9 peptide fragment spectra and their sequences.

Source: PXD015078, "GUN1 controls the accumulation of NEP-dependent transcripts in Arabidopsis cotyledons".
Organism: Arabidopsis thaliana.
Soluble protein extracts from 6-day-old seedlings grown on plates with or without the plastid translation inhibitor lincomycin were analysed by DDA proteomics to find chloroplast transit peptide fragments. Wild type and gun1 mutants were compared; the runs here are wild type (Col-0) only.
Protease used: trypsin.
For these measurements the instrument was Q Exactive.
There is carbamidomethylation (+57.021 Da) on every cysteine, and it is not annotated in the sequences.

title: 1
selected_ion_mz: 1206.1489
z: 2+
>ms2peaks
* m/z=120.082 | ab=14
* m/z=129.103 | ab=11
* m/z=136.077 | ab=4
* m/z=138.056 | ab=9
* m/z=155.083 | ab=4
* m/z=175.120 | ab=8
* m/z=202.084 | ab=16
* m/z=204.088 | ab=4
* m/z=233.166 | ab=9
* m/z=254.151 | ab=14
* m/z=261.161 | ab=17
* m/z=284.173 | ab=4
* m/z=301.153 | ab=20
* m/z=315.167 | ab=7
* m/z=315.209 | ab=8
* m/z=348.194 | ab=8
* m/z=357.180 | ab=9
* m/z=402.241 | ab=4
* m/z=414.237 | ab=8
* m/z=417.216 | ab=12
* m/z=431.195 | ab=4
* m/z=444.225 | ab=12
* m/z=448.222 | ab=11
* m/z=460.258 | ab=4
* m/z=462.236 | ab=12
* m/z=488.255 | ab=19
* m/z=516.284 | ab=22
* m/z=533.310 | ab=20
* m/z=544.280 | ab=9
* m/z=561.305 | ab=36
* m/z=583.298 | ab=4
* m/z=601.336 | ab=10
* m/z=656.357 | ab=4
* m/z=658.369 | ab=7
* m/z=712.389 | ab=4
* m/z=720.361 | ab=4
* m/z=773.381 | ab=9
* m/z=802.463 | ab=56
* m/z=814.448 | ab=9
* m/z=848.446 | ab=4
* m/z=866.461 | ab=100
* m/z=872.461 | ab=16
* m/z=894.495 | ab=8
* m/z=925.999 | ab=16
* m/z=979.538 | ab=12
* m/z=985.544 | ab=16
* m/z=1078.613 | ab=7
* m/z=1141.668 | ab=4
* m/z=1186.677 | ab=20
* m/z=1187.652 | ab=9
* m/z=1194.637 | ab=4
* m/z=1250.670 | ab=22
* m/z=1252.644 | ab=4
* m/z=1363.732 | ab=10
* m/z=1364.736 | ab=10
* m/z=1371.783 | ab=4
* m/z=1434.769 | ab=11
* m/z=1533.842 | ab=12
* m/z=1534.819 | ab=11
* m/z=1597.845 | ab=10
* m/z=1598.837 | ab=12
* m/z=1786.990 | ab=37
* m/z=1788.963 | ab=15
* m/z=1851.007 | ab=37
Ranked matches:
1. FLSNVPGVYAIGDVIPGPM[Oxidation]LAHK [secure]
Molecular formula: C112H175N27O30S
Monoisotopic mass: 2410.2719 Da
Share of listed intensity explained: 75%
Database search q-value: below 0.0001
Precursor neutral mass: 2410.283 Da
Peak assignments:
m/z 866.461: y8
m/z 802.463: y8-CH4SO
m/z 1851.007: y18
m/z 1786.990: y18-CH4SO
m/z 561.305: b5
m/z 1250.670: y12
m/z 533.310: a5
m/z 301.153: int(SNV)
m/z 488.255: int(PGVYA)
m/z 261.161: b2
m/z 202.084: int(SN)
m/z 925.999: y18²⁺
m/z 254.151: int(VPG)
m/z 120.082: imm(F)
m/z 462.236: b4
m/z 1533.842: y15-CH4SO
m/z 1598.837: y15 isotope
m/z 979.538: y9
m/z 444.225: b4-H2O
m/z 417.216: int(PGVY)
m/z 1434.769: y14
m/z 129.103: y1-H2O
m/z 1597.845: y15
m/z 1364.736: y13 isotope
m/z 601.336: int(PGVYAI)
m/z 1363.732: y13
m/z 233.166: a2
m/z 544.280: b5-NH3
m/z 814.448: b8
m/z 357.180: int(AIGD)
m/z 414.237: int(LSNV)
m/z 348.194: b3
m/z 1078.613: y10
m/z 315.167: int(LSN)
m/z 583.298: int(PGPM[Oxidation]LA)
m/z 155.083: int(PG)
m/z 136.077: imm(Y)
m/z 284.173: y2
m/z 712.389: y6

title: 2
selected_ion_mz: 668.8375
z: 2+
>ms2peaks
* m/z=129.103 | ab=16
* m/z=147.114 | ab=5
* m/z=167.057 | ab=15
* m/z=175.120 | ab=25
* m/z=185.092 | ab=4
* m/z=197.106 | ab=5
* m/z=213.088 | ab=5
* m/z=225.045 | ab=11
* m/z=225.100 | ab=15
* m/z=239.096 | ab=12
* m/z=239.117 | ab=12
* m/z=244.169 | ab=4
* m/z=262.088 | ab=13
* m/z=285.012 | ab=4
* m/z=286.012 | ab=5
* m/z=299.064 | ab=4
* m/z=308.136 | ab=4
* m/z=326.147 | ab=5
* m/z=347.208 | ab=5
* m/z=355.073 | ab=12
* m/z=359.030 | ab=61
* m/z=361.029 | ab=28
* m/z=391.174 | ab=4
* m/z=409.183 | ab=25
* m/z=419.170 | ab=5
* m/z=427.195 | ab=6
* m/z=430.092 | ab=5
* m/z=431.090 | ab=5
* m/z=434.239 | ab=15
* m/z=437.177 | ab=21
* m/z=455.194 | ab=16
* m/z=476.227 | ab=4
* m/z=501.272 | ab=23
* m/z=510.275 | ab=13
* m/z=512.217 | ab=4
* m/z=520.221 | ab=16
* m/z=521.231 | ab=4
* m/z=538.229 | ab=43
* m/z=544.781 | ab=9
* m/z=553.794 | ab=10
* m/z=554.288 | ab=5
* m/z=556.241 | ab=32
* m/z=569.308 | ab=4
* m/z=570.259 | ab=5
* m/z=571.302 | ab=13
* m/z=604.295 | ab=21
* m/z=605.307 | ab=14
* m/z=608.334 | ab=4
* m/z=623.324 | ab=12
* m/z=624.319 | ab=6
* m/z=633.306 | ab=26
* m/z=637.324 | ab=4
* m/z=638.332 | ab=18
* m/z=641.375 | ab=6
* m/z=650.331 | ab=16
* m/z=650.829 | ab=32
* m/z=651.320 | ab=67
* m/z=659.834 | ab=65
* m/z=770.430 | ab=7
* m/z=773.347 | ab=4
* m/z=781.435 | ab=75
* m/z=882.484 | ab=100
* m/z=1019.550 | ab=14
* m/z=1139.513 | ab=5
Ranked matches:
1. ETSHTLPHSATR [secure]
Molecular formula: C55H89N19O20
Monoisotopic mass: 1335.6531 Da
Share of listed intensity explained: 59%
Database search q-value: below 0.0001
Precursor neutral mass: 1335.660 Da
Peak assignments:
m/z 882.484: y8
m/z 781.435: y7
m/z 651.320: b6-H2O
m/z 659.834: precursor-H2O²⁺
m/z 538.229: b5-H2O
m/z 556.241: b5
m/z 175.120: y1
m/z 501.272: y9-H2O²⁺
m/z 437.177: b4-H2O
m/z 455.194: b4
m/z 650.331: y6-H2O
m/z 434.239: y4
m/z 225.100: int(SH)
m/z 1019.550: y9
m/z 571.302: y5
m/z 510.275: y9²⁺
m/z 239.117: int(HT)
m/z 553.794: y10²⁺
m/z 544.781: y10-H2O²⁺
m/z 427.195: a4
m/z 347.208: y3
m/z 326.147: int(TSH)
m/z 197.106: int(SH-CO)
m/z 213.088: b2-H2O
m/z 308.136: int(TSH-H2O)

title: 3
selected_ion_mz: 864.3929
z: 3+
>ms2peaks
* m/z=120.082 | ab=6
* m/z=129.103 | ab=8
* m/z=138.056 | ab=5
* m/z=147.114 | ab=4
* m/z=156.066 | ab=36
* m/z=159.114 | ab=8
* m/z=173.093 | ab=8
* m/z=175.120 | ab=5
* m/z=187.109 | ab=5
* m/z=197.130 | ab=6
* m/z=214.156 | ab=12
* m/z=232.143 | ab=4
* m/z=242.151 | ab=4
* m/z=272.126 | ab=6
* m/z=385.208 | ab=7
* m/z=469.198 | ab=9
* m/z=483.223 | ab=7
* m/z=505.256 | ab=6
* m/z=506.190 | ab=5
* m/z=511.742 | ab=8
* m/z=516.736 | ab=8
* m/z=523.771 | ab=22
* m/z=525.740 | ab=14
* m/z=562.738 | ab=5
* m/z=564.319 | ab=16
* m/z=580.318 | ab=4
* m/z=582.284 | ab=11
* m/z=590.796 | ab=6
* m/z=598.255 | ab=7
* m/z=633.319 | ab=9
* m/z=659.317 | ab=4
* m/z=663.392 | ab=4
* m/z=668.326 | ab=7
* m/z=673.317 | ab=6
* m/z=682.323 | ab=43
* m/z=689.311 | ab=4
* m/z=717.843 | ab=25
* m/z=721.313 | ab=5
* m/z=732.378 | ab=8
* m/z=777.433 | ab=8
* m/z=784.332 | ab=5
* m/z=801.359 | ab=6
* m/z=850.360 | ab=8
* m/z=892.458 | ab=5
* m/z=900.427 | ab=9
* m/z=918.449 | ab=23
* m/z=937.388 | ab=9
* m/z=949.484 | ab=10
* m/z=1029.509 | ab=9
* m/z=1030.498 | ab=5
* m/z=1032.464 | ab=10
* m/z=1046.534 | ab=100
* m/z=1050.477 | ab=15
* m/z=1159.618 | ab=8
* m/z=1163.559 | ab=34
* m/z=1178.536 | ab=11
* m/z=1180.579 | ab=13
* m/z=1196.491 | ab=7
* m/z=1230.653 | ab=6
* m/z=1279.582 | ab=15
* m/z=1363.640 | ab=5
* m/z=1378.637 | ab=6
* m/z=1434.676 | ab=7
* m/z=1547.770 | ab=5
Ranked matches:
1. QIACGDSHCLAVTMEGEVQSWGR [probable]
Molecular formula: C106H167N33O37S3
Monoisotopic mass: 2590.1363 Da
Share of listed intensity explained: 19%
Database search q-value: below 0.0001
Precursor neutral mass: 2590.157 Da
Peak assignments:
m/z 918.449: y8
m/z 1279.582: y11
m/z 214.156: a2
m/z 1178.536: y10
m/z 900.427: y8-H2O
m/z 633.319: y5
m/z 732.378: y6
m/z 598.255: b11-H2O²⁺
m/z 1196.491: b11-NH3
m/z 505.256: y4
m/z 1378.637: y12
m/z 506.190: b9-H2O²⁺
m/z 175.120: y1
m/z 562.738: b10-H2O²⁺
m/z 242.151: b2
m/z 232.143: y2

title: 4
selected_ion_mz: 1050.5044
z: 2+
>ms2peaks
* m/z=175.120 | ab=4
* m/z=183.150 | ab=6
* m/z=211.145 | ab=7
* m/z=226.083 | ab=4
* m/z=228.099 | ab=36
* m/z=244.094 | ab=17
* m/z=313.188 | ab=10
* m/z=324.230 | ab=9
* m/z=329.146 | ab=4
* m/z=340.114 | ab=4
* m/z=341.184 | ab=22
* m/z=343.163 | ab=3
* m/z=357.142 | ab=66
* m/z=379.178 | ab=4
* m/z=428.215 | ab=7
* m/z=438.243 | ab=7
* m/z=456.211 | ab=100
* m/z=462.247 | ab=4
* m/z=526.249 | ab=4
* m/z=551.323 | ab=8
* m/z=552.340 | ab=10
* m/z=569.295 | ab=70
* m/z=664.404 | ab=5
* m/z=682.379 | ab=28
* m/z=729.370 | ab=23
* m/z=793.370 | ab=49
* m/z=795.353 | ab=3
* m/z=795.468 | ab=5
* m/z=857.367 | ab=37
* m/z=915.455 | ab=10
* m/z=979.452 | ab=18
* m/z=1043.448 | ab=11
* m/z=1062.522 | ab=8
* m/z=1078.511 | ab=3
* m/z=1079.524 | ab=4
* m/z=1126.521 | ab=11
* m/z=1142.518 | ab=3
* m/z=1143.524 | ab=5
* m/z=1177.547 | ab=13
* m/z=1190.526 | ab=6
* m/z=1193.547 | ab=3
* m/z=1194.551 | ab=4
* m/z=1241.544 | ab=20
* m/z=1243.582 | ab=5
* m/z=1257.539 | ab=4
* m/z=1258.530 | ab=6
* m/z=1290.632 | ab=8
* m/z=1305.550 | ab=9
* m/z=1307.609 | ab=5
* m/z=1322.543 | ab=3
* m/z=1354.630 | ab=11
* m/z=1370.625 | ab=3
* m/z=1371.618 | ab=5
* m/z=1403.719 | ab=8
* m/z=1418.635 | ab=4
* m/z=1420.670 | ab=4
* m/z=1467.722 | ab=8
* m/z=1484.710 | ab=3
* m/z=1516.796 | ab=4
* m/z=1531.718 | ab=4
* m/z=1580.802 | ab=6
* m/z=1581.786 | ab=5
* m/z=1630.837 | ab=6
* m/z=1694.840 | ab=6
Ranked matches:
1. [Acetyl]-ANEVILLDFWPSM[Oxidation]FGM[Oxidation]R [secure]
Molecular formula: C96H142N22O27S2
Monoisotopic mass: 2098.9856 Da
Share of listed intensity explained: 70%
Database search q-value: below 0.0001
Precursor neutral mass: 2098.994 Da
Peak assignments:
m/z 456.211: b4
m/z 569.295: b5
m/z 357.142: b3
m/z 793.370: y7-CH4SO
m/z 857.367: y7
m/z 228.099: b2
m/z 682.379: b6
m/z 1241.544: y10-CH4SO
m/z 979.452: y8-CH4SO
m/z 244.094: int(NE)
m/z 1126.521: y9-CH4SO
m/z 1043.448: y8
m/z 1354.630: y11-CH4SO
m/z 1305.550: y10
m/z 1467.722: y12-CH4SO
m/z 428.215: a4
m/z 1580.802: y13-CH4SO
m/z 1190.526: y9
m/z 795.468: b7
m/z 329.146: a3
m/z 1418.635: y11
m/z 226.083: int(NE-H2O)
m/z 526.249: y4
m/z 175.120: y1
m/z 462.247: y4-CH4SO
m/z 340.114: b3-NH3
m/z 1531.718: y12
m/z 379.178: y3
m/z 343.163: int(NEV)

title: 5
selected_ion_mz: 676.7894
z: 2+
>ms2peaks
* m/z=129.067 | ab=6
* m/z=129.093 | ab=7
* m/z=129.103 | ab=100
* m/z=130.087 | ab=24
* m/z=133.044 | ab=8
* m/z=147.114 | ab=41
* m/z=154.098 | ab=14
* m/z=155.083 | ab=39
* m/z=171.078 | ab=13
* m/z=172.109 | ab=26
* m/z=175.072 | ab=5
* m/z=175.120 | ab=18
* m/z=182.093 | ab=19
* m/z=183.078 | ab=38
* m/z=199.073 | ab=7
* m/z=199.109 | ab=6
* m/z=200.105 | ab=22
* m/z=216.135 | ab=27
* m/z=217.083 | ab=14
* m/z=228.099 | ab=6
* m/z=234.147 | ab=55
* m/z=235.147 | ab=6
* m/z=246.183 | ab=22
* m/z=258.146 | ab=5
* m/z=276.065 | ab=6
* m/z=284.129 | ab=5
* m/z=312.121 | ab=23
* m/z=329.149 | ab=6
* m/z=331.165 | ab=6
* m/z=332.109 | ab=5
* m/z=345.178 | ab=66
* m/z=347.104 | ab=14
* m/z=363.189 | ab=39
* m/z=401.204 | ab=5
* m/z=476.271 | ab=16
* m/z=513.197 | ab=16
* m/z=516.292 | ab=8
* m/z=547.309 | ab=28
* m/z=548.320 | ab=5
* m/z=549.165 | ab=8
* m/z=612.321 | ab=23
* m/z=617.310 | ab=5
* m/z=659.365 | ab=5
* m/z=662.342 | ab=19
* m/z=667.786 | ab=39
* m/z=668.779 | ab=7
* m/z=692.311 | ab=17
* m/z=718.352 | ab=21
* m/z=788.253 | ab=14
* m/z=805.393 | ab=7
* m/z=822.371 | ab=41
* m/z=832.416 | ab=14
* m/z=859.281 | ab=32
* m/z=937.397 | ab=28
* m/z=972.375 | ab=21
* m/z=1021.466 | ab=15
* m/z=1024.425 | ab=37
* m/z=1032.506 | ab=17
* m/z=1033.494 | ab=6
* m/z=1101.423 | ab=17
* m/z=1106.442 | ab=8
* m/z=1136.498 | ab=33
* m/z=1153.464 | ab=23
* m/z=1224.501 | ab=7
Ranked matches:
1. QAESDCDAIESK [secure]
Molecular formula: C52H85N15O25S
Monoisotopic mass: 1351.5562 Da
Share of listed intensity explained: 71%
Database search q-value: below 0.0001
Precursor neutral mass: 1351.564 Da
Peak assignments:
m/z 129.103: y1-H2O
m/z 345.178: y3-H2O
m/z 234.147: y2
m/z 822.371: y7
m/z 147.114: y1
m/z 363.189: y3
m/z 667.786: precursor-H2O²⁺
m/z 183.078: b2-NH3
m/z 1024.425: y9
m/z 859.281: b8-H2O
m/z 937.397: y8
m/z 547.309: y5
m/z 216.135: y2-H2O
m/z 172.109: a2
m/z 130.087: y1-NH3
m/z 1153.464: y10
m/z 312.121: b3-NH3
m/z 200.105: b2
m/z 972.375: b9-H2O
m/z 662.342: y6
m/z 182.093: b2-H2O
m/z 1101.423: b10-H2O
m/z 513.197: b5-H2O
m/z 476.271: y4
m/z 217.083: int(ES)
m/z 788.253: b7-H2O
m/z 347.104: int(CDA)
m/z 133.044: imm(C(cam))
m/z 199.073: int(ES-H2O)
m/z 1224.501: y11
m/z 329.149: b3
m/z 276.065: int(DC)
m/z 332.109: int(ESD)
m/z 401.204: int(AIES)

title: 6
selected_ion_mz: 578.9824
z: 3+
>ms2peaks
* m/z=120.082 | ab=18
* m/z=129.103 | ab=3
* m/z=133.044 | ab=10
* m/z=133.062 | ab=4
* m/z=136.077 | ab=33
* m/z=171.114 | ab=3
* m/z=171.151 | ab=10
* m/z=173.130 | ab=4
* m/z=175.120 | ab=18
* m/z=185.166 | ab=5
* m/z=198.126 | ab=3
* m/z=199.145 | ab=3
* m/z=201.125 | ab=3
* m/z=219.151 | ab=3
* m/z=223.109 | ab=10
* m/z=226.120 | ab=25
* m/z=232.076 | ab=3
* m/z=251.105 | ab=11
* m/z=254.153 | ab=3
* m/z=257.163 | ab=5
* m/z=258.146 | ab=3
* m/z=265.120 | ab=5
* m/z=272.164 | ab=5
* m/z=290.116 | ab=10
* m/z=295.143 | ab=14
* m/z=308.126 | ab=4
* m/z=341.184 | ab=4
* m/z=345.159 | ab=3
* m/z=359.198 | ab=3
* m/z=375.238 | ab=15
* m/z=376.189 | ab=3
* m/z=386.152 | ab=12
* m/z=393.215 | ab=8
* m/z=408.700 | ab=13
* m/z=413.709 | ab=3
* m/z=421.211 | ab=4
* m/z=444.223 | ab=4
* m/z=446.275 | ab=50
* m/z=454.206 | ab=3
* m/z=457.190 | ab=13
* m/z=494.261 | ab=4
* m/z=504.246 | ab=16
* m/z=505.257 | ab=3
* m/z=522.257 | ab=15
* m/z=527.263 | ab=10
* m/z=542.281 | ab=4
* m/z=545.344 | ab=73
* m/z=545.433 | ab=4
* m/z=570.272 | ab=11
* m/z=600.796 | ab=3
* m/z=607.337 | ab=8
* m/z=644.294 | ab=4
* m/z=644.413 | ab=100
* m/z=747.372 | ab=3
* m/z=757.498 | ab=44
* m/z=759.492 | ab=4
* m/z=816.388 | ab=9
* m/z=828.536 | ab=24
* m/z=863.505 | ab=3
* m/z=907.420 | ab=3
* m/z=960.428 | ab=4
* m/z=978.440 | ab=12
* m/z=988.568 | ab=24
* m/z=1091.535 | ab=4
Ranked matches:
1. YSGLTPQCAIVVATVR [secure]
Molecular formula: C76H127N21O23S
Monoisotopic mass: 1733.9134 Da
Share of listed intensity explained: 81%
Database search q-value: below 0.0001
Precursor neutral mass: 1733.925 Da
Peak assignments:
m/z 644.413: y6
m/z 545.344: y5
m/z 446.275: y4
m/z 757.498: y7
m/z 136.077: imm(Y)
m/z 226.120: int(PQ)
m/z 988.568: y9
m/z 828.536: y8
m/z 175.120: y1
m/z 504.246: b5-H2O
m/z 375.238: y3
m/z 522.257: b5
m/z 457.190: int(PQCA)
m/z 978.440: b9
m/z 386.152: int(PQC)
m/z 251.105: b2
m/z 570.272: int(PQCAI)
m/z 290.116: b3-H2O
m/z 223.109: a2
m/z 133.044: imm(C(cam))
m/z 171.151: int(VV-CO)
m/z 393.215: a4
m/z 272.164: int(GLT)
m/z 257.163: y2-NH3
m/z 494.261: a5
m/z 1091.535: b10
m/z 173.130: int(TV-CO)
m/z 421.211: b4
m/z 960.428: b9-H2O
m/z 308.126: b3
m/z 254.153: int(GLT-H2O)
m/z 199.145: int(VV)
m/z 258.146: int(SGL)
m/z 201.125: int(TV)
m/z 198.126: int(PQ-CO)
m/z 171.114: int(GL)
m/z 345.159: int(CAI)
m/z 747.372: b7
m/z 232.076: int(CA)

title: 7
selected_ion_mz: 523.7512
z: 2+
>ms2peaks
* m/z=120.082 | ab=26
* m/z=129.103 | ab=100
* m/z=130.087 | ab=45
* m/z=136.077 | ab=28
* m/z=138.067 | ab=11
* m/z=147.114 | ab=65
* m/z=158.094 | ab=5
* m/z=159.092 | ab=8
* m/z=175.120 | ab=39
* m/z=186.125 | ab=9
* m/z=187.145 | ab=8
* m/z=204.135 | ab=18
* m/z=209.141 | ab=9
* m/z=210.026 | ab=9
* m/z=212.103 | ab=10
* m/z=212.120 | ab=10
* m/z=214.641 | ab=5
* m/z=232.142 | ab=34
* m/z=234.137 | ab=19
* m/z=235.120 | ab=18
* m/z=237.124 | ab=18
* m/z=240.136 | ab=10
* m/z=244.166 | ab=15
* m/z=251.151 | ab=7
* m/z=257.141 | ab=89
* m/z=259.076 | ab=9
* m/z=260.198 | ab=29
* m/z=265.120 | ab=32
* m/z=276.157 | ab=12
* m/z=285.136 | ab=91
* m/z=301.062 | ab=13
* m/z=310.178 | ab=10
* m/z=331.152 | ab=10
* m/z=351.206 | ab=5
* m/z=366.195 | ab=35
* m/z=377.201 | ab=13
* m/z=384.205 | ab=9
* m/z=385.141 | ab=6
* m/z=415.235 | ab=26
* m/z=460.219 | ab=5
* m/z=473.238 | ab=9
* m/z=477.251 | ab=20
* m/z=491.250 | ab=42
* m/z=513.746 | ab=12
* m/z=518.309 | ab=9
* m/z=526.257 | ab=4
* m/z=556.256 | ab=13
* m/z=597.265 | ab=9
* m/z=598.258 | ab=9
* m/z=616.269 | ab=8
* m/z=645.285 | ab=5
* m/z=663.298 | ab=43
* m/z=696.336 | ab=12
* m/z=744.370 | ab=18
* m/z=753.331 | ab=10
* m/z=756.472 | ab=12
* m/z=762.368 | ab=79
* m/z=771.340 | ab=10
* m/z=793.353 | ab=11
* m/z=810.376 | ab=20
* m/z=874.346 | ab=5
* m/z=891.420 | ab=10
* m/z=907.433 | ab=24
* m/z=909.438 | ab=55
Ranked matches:
1. HFVGDGGTEK [secure]
Molecular formula: C45H67N13O16
Monoisotopic mass: 1045.4829 Da
Share of listed intensity explained: 57%
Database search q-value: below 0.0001
Precursor neutral mass: 1045.488 Da
Peak assignments:
m/z 129.103: y1-H2O
m/z 285.136: b2
m/z 257.141: a2
m/z 762.368: y8
m/z 147.114: y1
m/z 909.438: y9
m/z 130.087: y1-NH3
m/z 663.298: y7
m/z 491.250: y5
m/z 366.195: b3-H2O
m/z 120.082: imm(F)
m/z 237.124: y5-H2O²⁺
m/z 377.201: y3
m/z 556.256: b5
m/z 276.157: y2
m/z 753.331: b8-H2O
m/z 891.420: y9-H2O
m/z 771.340: b8
m/z 473.238: y5-H2O
m/z 384.205: b3
m/z 645.285: y7-H2O

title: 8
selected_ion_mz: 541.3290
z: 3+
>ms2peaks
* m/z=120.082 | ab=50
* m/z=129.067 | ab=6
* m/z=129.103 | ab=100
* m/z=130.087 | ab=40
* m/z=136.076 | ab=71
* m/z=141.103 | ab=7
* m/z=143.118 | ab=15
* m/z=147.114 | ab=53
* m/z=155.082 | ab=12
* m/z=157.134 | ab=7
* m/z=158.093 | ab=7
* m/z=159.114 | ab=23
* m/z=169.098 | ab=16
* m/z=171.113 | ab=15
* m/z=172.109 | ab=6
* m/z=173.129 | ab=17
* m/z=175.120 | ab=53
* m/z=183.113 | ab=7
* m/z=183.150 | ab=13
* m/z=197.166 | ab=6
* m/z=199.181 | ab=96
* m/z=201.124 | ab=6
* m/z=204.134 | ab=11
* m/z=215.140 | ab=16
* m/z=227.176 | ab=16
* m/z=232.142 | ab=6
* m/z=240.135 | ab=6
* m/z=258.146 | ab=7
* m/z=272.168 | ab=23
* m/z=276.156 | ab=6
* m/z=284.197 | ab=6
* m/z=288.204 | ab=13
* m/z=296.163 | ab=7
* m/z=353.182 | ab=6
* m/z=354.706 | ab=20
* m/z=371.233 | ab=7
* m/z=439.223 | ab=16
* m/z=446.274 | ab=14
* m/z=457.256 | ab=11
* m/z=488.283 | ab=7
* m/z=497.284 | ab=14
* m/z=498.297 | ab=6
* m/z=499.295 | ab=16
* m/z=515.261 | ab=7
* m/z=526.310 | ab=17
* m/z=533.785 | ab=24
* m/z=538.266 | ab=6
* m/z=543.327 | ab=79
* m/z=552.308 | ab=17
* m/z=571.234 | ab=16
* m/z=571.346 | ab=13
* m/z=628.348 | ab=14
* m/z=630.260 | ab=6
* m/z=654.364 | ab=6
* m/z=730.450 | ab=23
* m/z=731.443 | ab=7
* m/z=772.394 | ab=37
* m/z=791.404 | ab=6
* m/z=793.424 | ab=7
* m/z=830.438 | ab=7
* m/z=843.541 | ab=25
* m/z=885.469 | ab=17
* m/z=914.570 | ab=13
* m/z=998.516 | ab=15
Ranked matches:
1. KLISEHALTLQQIK [probable]
Molecular formula: C73H128N20O21
Monoisotopic mass: 1620.9563 Da
Share of listed intensity explained: 28%
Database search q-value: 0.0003
Precursor neutral mass: 1620.965 Da
Peak assignments:
m/z 129.103: y1-H2O
m/z 147.114: y1
m/z 130.087: y1-NH3
m/z 843.541: y7
m/z 730.450: y6
m/z 354.706: b6²⁺
m/z 526.310: y9²⁺
m/z 499.295: y4-NH3
m/z 497.284: b9²⁺
m/z 914.570: y8
m/z 571.346: b5
m/z 488.283: b9-H2O²⁺
m/z 371.233: y3-NH3

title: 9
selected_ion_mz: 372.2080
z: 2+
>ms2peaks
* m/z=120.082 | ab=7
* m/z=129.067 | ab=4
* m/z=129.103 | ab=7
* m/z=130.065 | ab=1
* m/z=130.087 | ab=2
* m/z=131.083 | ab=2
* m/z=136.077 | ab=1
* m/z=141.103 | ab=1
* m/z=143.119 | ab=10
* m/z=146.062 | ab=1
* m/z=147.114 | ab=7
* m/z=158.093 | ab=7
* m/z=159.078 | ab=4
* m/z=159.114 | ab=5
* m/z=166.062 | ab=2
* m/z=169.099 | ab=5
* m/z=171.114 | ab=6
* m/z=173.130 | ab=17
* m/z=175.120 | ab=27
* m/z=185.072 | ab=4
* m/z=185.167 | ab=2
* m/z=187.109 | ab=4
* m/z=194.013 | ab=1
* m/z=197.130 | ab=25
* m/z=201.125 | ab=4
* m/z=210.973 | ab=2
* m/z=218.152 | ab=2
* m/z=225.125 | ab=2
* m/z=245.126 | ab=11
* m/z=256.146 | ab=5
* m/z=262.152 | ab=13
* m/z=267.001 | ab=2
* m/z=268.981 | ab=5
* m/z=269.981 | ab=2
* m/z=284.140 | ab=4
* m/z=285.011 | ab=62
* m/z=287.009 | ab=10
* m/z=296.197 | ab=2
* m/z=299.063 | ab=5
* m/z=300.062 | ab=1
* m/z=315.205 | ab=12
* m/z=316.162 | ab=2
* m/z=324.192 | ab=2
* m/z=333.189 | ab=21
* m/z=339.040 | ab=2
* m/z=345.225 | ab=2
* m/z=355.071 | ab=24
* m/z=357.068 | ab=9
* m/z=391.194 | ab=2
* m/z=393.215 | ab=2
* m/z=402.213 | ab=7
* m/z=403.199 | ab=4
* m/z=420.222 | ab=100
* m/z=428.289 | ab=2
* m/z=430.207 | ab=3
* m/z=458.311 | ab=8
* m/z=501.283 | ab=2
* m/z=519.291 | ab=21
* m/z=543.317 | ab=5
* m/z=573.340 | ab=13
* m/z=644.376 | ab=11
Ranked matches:
1. [Gln->pyro-Glu]-QIVSASR [secure]
Molecular formula: C31H54N10O11
Monoisotopic mass: 742.3974 Da
Share of listed intensity explained: 50%
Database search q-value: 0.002
Precursor neutral mass: 742.401 Da
Peak assignments:
m/z 420.222: y4
m/z 175.120: y1
m/z 197.130: a2
m/z 333.189: y3
m/z 519.291: y5
m/z 262.152: y2
m/z 245.126: y2-NH3
m/z 158.093: y1-NH3
m/z 402.213: y4-H2O
m/z 169.099: int(VS-H2O)
m/z 159.114: int(VS-CO)
m/z 403.199: y4-NH3
m/z 187.109: int(VS)
m/z 159.078: int(SA)
m/z 131.083: int(SA-CO)
m/z 225.125: b2
m/z 316.162: y3-NH3
m/z 393.215: b4-H2O
m/z 296.197: a3
m/z 324.192: b3
m/z 501.283: y5-H2O